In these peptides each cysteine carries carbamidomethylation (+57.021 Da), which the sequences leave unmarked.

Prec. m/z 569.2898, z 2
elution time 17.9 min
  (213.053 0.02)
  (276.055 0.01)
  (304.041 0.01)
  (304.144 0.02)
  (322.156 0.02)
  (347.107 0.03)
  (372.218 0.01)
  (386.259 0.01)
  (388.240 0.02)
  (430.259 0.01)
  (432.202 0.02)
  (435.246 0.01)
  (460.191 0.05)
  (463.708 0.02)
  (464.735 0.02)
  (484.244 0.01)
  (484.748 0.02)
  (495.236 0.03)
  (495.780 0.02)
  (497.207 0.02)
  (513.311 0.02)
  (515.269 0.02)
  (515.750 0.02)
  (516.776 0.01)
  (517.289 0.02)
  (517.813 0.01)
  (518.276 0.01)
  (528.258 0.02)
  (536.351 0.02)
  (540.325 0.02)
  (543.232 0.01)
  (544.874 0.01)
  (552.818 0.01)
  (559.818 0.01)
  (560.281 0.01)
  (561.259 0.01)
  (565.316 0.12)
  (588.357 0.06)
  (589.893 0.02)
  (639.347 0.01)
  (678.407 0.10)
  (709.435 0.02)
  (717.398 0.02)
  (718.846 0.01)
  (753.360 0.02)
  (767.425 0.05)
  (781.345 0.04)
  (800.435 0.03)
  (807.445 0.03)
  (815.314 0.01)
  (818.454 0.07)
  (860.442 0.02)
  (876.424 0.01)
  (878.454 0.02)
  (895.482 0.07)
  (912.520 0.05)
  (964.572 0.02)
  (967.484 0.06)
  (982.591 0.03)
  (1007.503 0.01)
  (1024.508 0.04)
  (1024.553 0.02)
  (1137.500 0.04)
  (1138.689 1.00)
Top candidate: LGCELPSHPK, fairly high, 85%
PTMs: only the fixed ones | Calculated monoisotopic mass: 1136.5648 Da | Error: +0.2 ppm | Matched intensity: 16% | Neutral mass: 1136.565 Da | Residues whose order the peaks leave open: P6-K10
Assigned peaks:
  (213.053 0.02) = unassigned
  (276.055 0.01) = unassigned
  (304.041 0.01) = unassigned
  (304.144 0.02) = unassigned
  (322.156 0.02) = unassigned
  (347.107 0.03) = unassigned
  (372.218 0.01) = unassigned
  (386.259 0.01) = unassigned
  (388.240 0.02) = unassigned
  (430.259 0.01) = unassigned
  (432.202 0.02) = unassigned
  (435.246 0.01) = unassigned
  (460.191 0.05) = b4
  (463.708 0.02) = unassigned
  (464.735 0.02) = unassigned
  (484.244 0.01) = y8 2+
  (484.748 0.02) = unassigned
  (495.236 0.03) = unassigned
  (495.780 0.02) = unassigned
  (497.207 0.02) = unassigned
  (513.311 0.02) = unassigned
  (515.269 0.02) = unassigned
  (515.750 0.02) = unassigned
  (516.776 0.01) = unassigned
  (517.289 0.02) = unassigned
  (517.813 0.01) = unassigned
  (518.276 0.01) = unassigned
  (528.258 0.02) = unassigned
  (536.351 0.02) = unassigned
  (540.325 0.02) = unassigned
  (543.232 0.01) = unassigned
  (544.874 0.01) = unassigned
  (552.818 0.01) = unassigned
  (559.818 0.01) = unassigned
  (560.281 0.01) = unassigned
  (561.259 0.01) = unassigned
  (565.316 0.12) = y5
  (588.357 0.06) = unassigned
  (589.893 0.02) = unassigned
  (639.347 0.01) = unassigned
  (678.407 0.10) = y6
  (709.435 0.02) = unassigned
  (717.398 0.02) = unassigned
  (718.846 0.01) = unassigned
  (753.360 0.02) = unassigned
  (767.425 0.05) = unassigned
  (781.345 0.04) = unassigned
  (800.435 0.03) = unassigned
  (807.445 0.03) = y7
  (815.314 0.01) = unassigned
  (818.454 0.07) = unassigned
  (860.442 0.02) = unassigned
  (876.424 0.01) = b8-H2O
  (878.454 0.02) = unassigned
  (895.482 0.07) = unassigned
  (912.520 0.05) = unassigned
  (964.572 0.02) = unassigned
  (967.484 0.06) = y8
  (982.591 0.03) = unassigned
  (1007.503 0.01) = unassigned
  (1024.508 0.04) = y9
  (1024.553 0.02) = unassigned
  (1137.500 0.04) = unassigned
  (1138.689 1.00) = unassigned

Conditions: Sample source (organism): Arabidopsis thaliana. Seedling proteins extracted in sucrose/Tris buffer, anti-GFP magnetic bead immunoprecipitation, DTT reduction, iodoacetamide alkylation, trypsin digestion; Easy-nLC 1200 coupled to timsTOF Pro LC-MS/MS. Recorded for this sample: material: seedlings; time: 10 days; extract: anti-GFP immunoprecipitation. Digestion of the proteins employed trypsin. Spectra were recorded on timsTOF Pro using CID fragmentation.